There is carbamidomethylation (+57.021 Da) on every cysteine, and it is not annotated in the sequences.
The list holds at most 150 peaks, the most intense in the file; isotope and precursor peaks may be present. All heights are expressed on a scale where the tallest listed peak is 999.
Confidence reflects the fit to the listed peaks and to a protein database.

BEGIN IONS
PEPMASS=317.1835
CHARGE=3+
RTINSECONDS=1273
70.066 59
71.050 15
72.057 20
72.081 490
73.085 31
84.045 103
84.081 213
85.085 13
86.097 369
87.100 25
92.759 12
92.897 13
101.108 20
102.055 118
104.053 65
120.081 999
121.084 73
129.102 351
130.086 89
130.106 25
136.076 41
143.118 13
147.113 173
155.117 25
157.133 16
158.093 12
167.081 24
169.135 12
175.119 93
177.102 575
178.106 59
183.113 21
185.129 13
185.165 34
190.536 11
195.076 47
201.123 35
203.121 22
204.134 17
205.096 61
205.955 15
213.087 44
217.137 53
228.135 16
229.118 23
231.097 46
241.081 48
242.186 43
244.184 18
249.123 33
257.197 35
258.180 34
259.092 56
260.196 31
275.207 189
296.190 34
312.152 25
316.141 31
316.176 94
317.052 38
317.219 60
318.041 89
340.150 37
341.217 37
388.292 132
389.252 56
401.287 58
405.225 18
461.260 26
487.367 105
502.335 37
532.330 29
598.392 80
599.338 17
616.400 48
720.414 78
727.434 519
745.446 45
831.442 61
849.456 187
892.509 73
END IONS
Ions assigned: y1 +K (147.11), y2 +K (275.21), y3 +I (388.29), y4 +V (487.37), y4 2+ (244.18), y5 +E (616.40), y6 +E (745.45), y7 +F (892.51), b2 +GF (205.10), y1-H2O (129.10), y1-NH3 (130.09), y2-H2O (257.20), y2-NH3 (258.18), y5-H2O (598.39), y6-H2O (727.43), a2 (177.10), int EV-CO (201.12), int EV (229.12), int EE-CO (231.10), int EE-H2O (241.08), int IK (242.19), int EE (259.09), imm V (72.08), imm E-H2O (84.05), imm K-NH3 (84.08), imm L/I (86.10), imm K (101.11), imm E (102.06), imm F (120.08), imm V isotope (73.09), imm K-NH3 isotope (85.09), imm L/I isotope (87.10), imm F isotope (121.08), y1-H2O isotope (130.11), a2 isotope (178.11)
Call: GFEEVIKK
Match confidence: high, 99%
Calculated monoisotopic mass: 948.5280 Da; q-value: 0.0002

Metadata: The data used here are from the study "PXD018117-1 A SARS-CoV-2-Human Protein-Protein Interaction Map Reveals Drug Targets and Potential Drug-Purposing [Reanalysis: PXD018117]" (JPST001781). Protease: trypsin. The experiment used Q Exactive Plus as its mass spectrometer.